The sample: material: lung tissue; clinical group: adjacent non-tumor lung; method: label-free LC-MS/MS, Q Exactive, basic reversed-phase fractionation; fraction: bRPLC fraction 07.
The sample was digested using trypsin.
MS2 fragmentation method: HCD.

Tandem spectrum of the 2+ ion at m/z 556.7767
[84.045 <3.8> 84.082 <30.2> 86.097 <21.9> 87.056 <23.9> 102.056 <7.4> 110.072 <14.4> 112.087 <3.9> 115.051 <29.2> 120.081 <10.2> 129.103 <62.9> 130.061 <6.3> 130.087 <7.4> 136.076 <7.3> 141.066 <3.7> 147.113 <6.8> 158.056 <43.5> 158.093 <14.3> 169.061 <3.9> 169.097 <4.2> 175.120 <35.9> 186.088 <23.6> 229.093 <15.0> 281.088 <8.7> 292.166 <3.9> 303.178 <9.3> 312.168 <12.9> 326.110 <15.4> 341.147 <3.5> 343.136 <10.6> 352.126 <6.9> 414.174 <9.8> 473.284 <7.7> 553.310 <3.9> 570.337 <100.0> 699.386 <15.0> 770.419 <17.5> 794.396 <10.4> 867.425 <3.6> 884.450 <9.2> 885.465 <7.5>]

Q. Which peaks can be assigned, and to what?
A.
570.337  y5
158.056  b1
175.120  y1
87.056  imm N
186.088  int. AN
770.419  y7
326.110  b3-NH3
699.386  y6
229.093  b2
158.093  y1-NH3
343.136  b3
414.174  b4
303.178  y2
473.284  y4
102.056  imm E
130.061  a1
169.097  int. PA
553.310  y5-NH3
112.087  imm R-NH3
84.045  imm E-H2O
867.425  y8-NH3

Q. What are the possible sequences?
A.
#1 (+43.01)-NANAEPAVQR, 0.99